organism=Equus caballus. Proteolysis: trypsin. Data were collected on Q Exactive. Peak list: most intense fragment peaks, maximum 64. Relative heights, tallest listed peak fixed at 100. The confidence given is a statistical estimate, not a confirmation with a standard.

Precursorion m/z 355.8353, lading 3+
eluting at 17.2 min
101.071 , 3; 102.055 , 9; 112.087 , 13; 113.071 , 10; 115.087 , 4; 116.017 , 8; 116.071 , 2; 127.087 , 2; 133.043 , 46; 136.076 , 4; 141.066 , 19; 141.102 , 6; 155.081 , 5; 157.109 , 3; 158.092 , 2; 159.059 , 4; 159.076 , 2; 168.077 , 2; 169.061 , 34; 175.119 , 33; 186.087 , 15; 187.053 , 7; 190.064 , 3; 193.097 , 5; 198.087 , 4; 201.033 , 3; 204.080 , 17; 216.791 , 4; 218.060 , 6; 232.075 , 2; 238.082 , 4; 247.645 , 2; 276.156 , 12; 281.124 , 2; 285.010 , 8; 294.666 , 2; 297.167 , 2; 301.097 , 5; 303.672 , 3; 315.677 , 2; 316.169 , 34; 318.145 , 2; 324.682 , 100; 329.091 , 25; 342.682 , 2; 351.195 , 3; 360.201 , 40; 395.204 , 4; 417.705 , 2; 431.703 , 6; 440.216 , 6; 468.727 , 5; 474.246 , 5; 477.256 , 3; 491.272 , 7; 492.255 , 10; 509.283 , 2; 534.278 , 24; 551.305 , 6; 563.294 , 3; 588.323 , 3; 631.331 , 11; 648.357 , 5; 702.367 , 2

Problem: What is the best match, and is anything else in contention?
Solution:
- EGC(+57.02)APGYRR	99%

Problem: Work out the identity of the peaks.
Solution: 324.68 (y5++) | 133.04 (immonium C(cam)) | 360.20 (y6++) | 169.06 (b2-H2O) | 316.17 (y5-NH3++) | 175.12 (y1) | 329.09 (b3-H2O) | 534.28 (y4-NH3) | 204.08 (internal C(+57.02)A-CO) | 112.09 (immonium R-NH3) | 276.16 (y4++) | 631.33 (y5-NH3) | 102.06 (a1) | 440.22 (y7++) | 551.31 (y4) | 218.06 (internal GC(+57.02)) | 431.70 (y7-NH3++) | 648.36 (y5) | 155.08 (internal PG) | 468.73 (y8++) | 474.25 (internal PGYR) | 136.08 (immonium Y) | 477.26 (y3-NH3) | 190.06 (internal GC(+57.02)-CO) | 157.11 (y1-H2O) | 232.08 (internal C(+57.02)A) | 127.09 (internal PG-CO) | 158.09 (y1-NH3) | 159.08 (a2) | 702.37 (y6-NH3) | 247.65 (y3++) | 318.15 (internal PGY)

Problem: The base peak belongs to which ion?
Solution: Peak at m/z 324.682, assigned y5++: the last 5 residues (PGYRR), charge 2+.